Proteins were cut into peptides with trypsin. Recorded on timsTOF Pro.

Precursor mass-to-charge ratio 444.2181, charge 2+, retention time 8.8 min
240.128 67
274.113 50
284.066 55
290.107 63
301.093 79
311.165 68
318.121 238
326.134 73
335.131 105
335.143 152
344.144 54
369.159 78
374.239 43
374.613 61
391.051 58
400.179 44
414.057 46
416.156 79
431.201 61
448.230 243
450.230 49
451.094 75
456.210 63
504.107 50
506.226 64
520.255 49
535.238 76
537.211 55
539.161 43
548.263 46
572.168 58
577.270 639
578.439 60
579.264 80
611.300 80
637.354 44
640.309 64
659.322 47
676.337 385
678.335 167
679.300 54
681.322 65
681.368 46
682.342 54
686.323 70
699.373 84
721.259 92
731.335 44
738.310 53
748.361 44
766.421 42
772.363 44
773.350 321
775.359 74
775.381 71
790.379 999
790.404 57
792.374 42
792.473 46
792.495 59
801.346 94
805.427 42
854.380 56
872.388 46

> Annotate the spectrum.
335.14 y2 | 448.23 y3 | 577.27 y4 | 676.34 y5 | 790.38 y6 | 311.17 b3 | 318.12 y2-17 | 431.20 y3-17 | 772.36 y6-18 | 773.35 y6-17

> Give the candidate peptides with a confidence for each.
PNVELC(cam)R - near certain

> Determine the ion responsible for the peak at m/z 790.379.
The m/z 790.379 peak is y6, meaning the last 6 residues (NVELCR), charge 1+.

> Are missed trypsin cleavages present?
The peptide contains none.